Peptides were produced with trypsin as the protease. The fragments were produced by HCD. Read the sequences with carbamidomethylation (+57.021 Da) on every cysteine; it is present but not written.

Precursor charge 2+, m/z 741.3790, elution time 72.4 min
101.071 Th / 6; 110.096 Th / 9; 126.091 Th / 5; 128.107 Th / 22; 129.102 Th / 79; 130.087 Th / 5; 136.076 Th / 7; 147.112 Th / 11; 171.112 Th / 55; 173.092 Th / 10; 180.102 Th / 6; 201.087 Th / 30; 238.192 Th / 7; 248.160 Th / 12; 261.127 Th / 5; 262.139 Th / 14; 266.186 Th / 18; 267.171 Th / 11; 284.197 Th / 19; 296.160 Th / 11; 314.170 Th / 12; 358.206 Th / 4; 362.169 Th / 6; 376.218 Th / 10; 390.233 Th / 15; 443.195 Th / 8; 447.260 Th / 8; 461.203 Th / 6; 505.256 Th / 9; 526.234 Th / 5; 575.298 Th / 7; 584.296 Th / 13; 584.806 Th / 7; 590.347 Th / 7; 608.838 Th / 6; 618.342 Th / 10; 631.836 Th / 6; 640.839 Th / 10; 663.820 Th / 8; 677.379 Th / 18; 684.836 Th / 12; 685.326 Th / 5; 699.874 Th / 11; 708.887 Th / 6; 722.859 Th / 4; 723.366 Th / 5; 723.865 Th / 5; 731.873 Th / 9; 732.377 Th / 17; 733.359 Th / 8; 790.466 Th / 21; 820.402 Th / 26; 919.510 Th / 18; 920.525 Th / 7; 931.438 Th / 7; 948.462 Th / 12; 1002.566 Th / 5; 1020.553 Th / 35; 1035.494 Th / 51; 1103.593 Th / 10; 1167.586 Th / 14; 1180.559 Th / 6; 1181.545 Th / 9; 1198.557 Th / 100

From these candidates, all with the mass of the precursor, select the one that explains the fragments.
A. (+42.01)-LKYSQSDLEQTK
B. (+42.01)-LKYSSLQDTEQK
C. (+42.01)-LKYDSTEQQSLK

Option A, (+42.01)-LKYSQSDLEQTK.

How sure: almost certain
Fragment annotation: 101.07 immonium Q, 128.11 a1, 129.10 y1-H2O, 130.09 y1-NH3, 136.08 immonium Y, 147.11 y1, 248.16 y2, 266.19 b2-H2O, 267.17 b2-NH3, 284.20 b2, 358.21 y3-H2O, 376.22 y3, 447.26 b3, 505.26 y4, 618.34 y5, 732.38 parent-H2O^2, 820.40 y7, 931.44 y8-NH3, 948.46 y8, 1035.49 y9, 1198.56 y10
Probable co-eluting peptide: EALM(+15.99)TELSTVKDK/2 at m/z 740.88, with 201.09 b2, 262.14 y2, 314.17 b3, 390.23 y3, 461.20 b4, 590.35 y5, 677.38 y6, 790.47 y7, 919.51 y8, 1020.55 y9, 1167.59 y10